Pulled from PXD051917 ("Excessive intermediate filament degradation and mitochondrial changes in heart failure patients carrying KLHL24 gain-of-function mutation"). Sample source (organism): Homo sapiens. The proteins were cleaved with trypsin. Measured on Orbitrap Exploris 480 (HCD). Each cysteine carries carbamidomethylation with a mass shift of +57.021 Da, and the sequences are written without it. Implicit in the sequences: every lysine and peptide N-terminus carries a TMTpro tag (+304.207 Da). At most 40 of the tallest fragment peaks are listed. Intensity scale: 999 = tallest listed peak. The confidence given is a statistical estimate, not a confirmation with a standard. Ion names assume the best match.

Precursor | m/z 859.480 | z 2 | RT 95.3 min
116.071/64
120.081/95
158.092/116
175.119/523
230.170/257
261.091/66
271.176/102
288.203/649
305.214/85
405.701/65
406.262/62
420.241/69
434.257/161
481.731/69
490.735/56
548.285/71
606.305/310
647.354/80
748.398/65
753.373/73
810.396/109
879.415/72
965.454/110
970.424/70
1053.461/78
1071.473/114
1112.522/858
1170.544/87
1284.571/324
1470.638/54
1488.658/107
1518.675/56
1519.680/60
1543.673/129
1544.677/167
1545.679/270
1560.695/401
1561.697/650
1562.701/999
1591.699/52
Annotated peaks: 305.214 (whole tag) | 420.241 (b1)
Best match: DLEYELEAK, probability 50%; EELERQNRALR, probability 10%
More than one peptide fits the precursor and some of the fragments.
Observed mass: 1716.945 Da